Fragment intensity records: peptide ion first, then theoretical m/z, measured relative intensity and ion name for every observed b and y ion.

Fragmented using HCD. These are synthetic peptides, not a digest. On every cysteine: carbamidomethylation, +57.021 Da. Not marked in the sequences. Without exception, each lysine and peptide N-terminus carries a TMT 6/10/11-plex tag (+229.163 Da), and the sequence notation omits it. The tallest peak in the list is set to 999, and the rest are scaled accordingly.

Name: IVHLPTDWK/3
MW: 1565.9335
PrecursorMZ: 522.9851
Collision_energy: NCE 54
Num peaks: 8
290.194 20 b3 2+
343.254 999 b1
376.276 200 y1
442.323 729 b2
562.355 150 y2
579.382 90 b3
677.382 30 y3
778.430 30 y4

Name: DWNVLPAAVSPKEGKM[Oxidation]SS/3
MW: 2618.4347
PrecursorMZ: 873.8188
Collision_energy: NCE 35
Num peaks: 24
345.197 410 b1
531.276 154 b2
645.319 615 b3
669.379 179 y8 2+
712.895 128 y9 2+
744.388 794 b4
754.397 51 y5
762.429 51 y10 2+
797.947 51 y11 2+
833.466 26 y12 2+
857.472 999 b5
869.009 51 b12 2+
881.992 205 y13 2+
883.439 26 y6
933.530 77 b13 2+
938.534 77 y14 2+
954.525 26 b6
1025.562 77 b7
1096.599 128 b8
1195.667 77 b9
1282.699 51 b10
1337.750 51 y8
1424.782 26 y9
1762.977 51 y13

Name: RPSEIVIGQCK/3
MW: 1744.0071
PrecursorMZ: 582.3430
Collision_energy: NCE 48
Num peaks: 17
193.639 30 b1 2+
268.657 40 y2 2+
285.682 40 b3 2+
350.203 999 b4 2+
376.276 380 y1
386.271 200 b1
406.745 310 b5 2+
456.279 180 b6 2+
536.306 360 y2
541.332 40 b8 2+
664.365 90 y3
699.399 519 b4
721.386 330 y4
812.483 210 b5
834.471 110 y5
911.551 120 b6
933.539 30 y6

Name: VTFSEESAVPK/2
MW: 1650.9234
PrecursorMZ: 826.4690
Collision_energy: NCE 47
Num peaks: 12
329.239 729 b1
376.276 350 y1
430.286 480 b2
473.328 999 y2
572.397 40 y3
577.355 210 b3
643.434 10 y4
664.387 220 b4
793.429 230 b5
922.472 240 b6
1009.504 160 b7
1080.541 30 b8

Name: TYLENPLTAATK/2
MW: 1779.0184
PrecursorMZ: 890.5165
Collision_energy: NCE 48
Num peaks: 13
331.218 999 b1
376.276 310 y1
477.323 190 y2
494.281 709 b2
548.361 120 y3
607.365 290 b3
619.398 80 y4
720.445 70 y5
736.408 260 b4
850.451 170 b5
930.582 30 y7
947.504 20 b6
1060.588 10 b7

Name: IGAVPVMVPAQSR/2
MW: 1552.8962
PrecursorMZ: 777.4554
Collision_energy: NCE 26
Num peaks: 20
175.119 80 y1
262.151 10 y2
343.254 300 b1
400.276 70 b2
471.313 320 b3
558.299 150 y5
570.381 999 b4
657.368 40 y6
766.502 60 b6
788.408 50 y7
887.477 20 y8
897.543 80 b7
984.530 939 y9
996.611 200 b8
1083.598 100 y10
1154.635 40 y11
1164.701 10 b10
1211.656 250 y12
1292.760 10 b11
1379.792 20 b12

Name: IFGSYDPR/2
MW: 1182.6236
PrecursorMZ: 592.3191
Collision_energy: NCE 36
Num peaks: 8
175.119 150 y1
272.172 999 y2
343.254 130 b1
490.323 50 b2
547.344 30 b3
634.376 50 b4
797.440 30 b5
912.466 400 b6

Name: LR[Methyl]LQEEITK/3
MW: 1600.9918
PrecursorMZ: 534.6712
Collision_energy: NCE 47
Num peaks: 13
257.189 180 b2 2+
343.254 380 b1
376.276 629 y1
377.760 90 b4 2+
442.282 170 b5 2+
477.323 999 y2
506.803 320 b6 2+
590.407 280 y3
719.450 150 y4
848.493 80 y5
883.556 100 b5
1012.599 150 b6
1089.635 60 y7

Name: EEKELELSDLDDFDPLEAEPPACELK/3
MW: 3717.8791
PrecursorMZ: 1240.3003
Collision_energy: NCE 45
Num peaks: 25
359.213 290 b1
376.276 999 y1
423.260 80 b3 2+
487.782 529 b4 2+
489.360 689 y2
522.292 190 y7 2+
544.324 290 b5 2+
608.845 749 b6 2+
618.402 320 y3
665.387 220 b7 2+
708.903 140 b8 2+
766.416 779 b9 2+
778.433 480 y4
845.513 190 b3
849.470 310 y5
880.472 240 b11 2+
937.985 220 b12 2+
946.523 779 y6
974.556 440 b4
1043.576 909 y7
1069.033 50 b14 2+
1087.640 220 b5
1216.682 310 b6
1243.655 60 y9
1531.826 80 b9

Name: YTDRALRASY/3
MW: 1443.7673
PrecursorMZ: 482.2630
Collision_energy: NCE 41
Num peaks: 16
182.081 599 y1
269.113 210 y2
340.150 10 y3
383.208 380 b4 2+
393.234 619 b1
418.741 370 y7 2+
475.269 310 b6 2+
494.281 300 b2
496.251 140 y4
526.778 130 y9 2+
588.838 30 b8 2+
609.308 999 b3
680.373 390 y6
765.409 20 b4
836.446 40 b5
949.530 50 b6

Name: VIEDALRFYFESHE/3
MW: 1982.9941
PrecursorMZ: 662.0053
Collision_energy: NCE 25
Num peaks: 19
148.060 60 y1
285.119 330 y2
329.239 40 b1
372.151 470 y3
501.194 40 y4
513.811 90 b7 2+
571.365 80 b3
648.262 50 y5
649.812 999 y10 2+
668.877 120 b9 2+
686.392 549 b4
707.325 120 y11 2+
742.411 110 b10 2+
757.429 40 b5
806.932 689 b11 2+
828.389 30 y13 2+
850.448 829 b12 2+
918.978 30 b13 2+
958.394 30 y7

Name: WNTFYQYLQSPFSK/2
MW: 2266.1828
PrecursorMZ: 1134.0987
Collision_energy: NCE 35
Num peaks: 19
376.276 366 y1
416.250 300 b1
463.308 300 y2
530.292 266 b2
631.340 300 b3
707.429 999 y4
778.409 433 b4
794.461 566 y5
922.520 233 y6
941.472 333 b5
1035.604 266 y7
1069.530 433 b6
1198.667 233 y8
1232.594 233 b7
1326.725 200 y9
1345.678 200 b8
1473.736 166 b9
1489.789 166 y10
1560.768 133 b10

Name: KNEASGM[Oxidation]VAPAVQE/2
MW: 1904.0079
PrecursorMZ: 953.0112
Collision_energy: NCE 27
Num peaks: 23
276.119 240 y2
375.187 110 y3
543.277 999 y5
587.428 30 b1
596.823 120 b7 2+
614.314 180 y6
646.358 230 b8 2+
681.876 909 b9 2+
701.471 20 b2
713.383 10 y7
730.403 60 b10 2+
765.921 529 b11 2+
815.455 579 b12 2+
830.514 40 b3
879.485 240 b13 2+
901.551 50 b4
988.583 30 b5
1045.604 20 b6
1192.640 50 b7
1291.708 120 b8
1362.745 430 b9
1530.835 20 b11
1629.903 30 b12